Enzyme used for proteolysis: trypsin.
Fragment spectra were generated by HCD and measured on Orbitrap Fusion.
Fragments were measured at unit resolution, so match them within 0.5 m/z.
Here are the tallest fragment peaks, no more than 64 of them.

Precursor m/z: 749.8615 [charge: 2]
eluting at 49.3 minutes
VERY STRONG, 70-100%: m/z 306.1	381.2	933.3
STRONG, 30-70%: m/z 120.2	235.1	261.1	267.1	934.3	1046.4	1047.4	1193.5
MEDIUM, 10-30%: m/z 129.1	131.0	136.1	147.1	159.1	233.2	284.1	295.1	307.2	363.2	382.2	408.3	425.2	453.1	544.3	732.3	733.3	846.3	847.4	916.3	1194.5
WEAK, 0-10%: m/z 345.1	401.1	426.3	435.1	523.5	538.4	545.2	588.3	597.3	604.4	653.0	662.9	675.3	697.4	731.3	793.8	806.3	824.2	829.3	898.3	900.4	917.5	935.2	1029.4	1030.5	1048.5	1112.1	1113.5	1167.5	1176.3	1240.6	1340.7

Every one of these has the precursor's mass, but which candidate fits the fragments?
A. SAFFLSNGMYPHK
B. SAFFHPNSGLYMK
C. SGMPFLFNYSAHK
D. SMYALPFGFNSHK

Choose A, SAFFLSNGMYPHK. The b and y ion matches total 18 for A, 10 for B, 2 for C and 9 for D.

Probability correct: 0.99
Fragment annotation:
- 120.2: F immonium
- 129.1: y1-H2O
- 131.0: a2
- 136.1: Y immonium
- 147.1: y1
- 159.1: b2
- 284.1: y2
- 306.1: b3
- 363.2: y3-H2O
- 381.2: y3
- 382.2: y3 isotope
- 425.2: a4
- 435.1: b4-H2O
- 453.1: b4
- 544.3: y4
- 545.2: y4 isotope
- 588.3: y10-H2O++
- 597.3: y10++
- 675.3: y5
- 697.4: y12-H2O++
- 732.3: y6
- 733.3: y6 isotope
- 806.3: b8-H2O
- 824.2: b8
- 829.3: y7-NH3
- 846.3: y7
- 847.4: y7 isotope
- 916.3: y8-NH3
- 917.5: y8-NH3 isotope
- 933.3: y8
- 934.3: y8 isotope
- 1029.4: y9-NH3
- 1030.5: y9-NH3 isotope
- 1046.4: y9
- 1193.5: y10
- 1194.5: y10 isotope
- 1340.7: y11